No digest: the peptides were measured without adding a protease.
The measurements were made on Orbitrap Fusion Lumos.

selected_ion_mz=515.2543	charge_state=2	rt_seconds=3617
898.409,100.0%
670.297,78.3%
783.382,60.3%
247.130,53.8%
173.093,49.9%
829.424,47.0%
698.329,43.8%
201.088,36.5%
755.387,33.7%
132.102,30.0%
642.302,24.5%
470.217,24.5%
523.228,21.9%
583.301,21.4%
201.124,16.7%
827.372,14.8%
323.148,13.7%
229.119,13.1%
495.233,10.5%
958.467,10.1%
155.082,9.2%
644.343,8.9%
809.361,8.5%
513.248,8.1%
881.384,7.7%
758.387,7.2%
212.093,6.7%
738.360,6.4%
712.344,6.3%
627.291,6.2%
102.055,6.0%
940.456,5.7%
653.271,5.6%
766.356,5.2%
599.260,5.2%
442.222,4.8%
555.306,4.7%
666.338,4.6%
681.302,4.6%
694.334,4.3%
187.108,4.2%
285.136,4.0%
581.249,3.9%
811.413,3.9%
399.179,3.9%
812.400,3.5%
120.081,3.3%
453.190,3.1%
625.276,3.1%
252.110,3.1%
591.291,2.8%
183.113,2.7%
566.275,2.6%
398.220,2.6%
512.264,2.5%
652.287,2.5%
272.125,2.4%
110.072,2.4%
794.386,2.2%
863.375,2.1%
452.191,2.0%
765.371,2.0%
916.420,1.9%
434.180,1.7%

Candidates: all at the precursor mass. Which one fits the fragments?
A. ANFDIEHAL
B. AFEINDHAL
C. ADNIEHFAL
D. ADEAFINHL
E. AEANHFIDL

AEANHFIDL, labeled E. For the b and y ions, the match counts are 4 for A, 5 for B, 4 for C, 3 for D and 12 for E.

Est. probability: 99%
Ion assignments: 898.409 [b(8)], 670.297 [b(6)], 783.382 [b(7)], 247.130 [y(2)], 173.093 [a(2)], 829.424 [y(7)], 201.088 [b(2)], 755.387 [a(7)], 132.102 [y(1)], 642.302 [a(6)], 470.217 [int. ANHF], 523.228 [b(5)], 323.148 [int. ANH], 229.119 [y(2)-H2O], 495.233 [a(5)], 958.467 [y(8)], 644.343 [y(5)], 513.248 [int. HFID], 881.384 [b(8)-NH3], 758.387 [y(6)], 102.055 [imm. E], 940.456 [y(8)-H2O], 653.271 [b(6)-NH3], 766.356 [b(7)-NH3], 285.136 [int. HF], 811.413 [y(7)-H2O], 399.179 [int. NHF], 812.400 [y(7)-NH3], 120.081 [imm. F], 252.110 [int. NH], 398.220 [int. HFI], 512.264 [int. NHFI], 652.287 [b(6)-H2O], 272.125 [b(3)], 110.072 [imm. H], 452.191 [int. EANH], 765.371 [b(7)-H2O]